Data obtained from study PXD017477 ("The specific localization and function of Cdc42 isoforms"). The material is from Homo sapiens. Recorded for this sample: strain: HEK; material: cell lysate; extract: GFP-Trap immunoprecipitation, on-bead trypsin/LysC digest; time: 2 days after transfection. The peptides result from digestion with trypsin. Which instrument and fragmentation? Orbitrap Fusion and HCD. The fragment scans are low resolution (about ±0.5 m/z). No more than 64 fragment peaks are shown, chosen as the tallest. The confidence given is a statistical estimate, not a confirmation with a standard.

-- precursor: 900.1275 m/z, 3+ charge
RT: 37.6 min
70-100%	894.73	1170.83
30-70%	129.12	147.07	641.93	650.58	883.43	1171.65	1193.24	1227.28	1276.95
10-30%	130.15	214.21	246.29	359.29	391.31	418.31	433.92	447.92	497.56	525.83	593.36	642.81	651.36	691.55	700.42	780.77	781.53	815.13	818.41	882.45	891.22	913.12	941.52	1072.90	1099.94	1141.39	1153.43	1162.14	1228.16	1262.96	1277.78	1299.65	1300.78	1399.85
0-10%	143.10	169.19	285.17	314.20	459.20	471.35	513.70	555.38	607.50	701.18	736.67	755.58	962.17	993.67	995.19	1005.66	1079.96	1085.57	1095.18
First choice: NFRHPEIVGYSVPGRN[Deamidated]GQSQDLVK (90%)
Mods: deamidation on N16
Monoisotopic mass: 2697.3623 Da
Explained intensity: 46%
Bond coverage: 14 of 23
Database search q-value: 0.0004
Protein: Dynamin-binding protein (DNMBP, Q6XZF7)
Position in protein: 1468-1491
Order taken from the database: N1-R3, P5-E6, S11-V12, P13-N16, S19-D21
Peak identities: 147.07 = y_1; 246.29 = y_2; 359.29 = y_3; 1299.65 = y_12; 650.58 = y_12(2+); 1072.90 = y_20(2+); 1141.39 = y_21(2+); 418.31 = b_3; 555.38 = b_4; 781.53 = b_6; 391.31 = b_6(2+); 447.92 = b_7(2+); 993.67 = b_8; 497.56 = b_8(2+); 525.83 = b_9(2+); 607.50 = b_10(2+); 1399.85 = b_12; 913.12 = b_16(2+); 941.52 = b_17(2+); 1005.66 = b_18(2+); 1170.83 = b_21(2+); 1227.28 = b_22(2+); 1276.95 = b_23(2+); 129.12 = y_1-H2O